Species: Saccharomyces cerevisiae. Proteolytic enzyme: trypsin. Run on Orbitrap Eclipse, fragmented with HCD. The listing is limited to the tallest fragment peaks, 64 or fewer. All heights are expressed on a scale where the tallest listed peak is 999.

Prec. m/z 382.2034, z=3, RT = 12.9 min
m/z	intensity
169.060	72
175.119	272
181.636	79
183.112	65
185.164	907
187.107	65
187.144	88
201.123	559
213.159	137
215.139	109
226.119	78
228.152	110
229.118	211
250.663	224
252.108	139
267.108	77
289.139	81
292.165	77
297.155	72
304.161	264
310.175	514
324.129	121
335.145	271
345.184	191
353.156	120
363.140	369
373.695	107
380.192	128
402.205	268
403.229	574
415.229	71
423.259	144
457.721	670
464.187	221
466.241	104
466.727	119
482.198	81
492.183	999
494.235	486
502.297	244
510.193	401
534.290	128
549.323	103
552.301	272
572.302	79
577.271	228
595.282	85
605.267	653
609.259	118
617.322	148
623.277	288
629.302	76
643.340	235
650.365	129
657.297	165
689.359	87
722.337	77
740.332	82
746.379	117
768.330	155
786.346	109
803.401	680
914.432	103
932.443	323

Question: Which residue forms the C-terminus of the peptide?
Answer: Lysine [K].

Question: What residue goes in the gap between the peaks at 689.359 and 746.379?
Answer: Peak-to-peak difference 57.020; matches glycine (G), residue mass 57.021.

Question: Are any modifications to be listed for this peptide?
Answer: No modifications to list.

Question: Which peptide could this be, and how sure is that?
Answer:
#1 IVEGGHEIYK [99%]

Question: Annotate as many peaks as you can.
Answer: 185.164 -> a2, 213.159 -> b2, 252.108 -> int GGH, 292.165 -> y2-H2O, 297.155 -> b6++, 310.175 -> y2, 324.129 -> int GHE, 345.184 -> y5++, 373.695 -> y6++, 380.192 -> int HEI, 402.205 -> y7++, 423.259 -> y3, 457.721 -> y8-H2O++, 466.727 -> y8++, 534.290 -> y4-H2O, 552.301 -> y4, 689.359 -> y5, 746.379 -> y6, 803.401 -> y7, 914.432 -> y8-H2O, 932.443 -> y8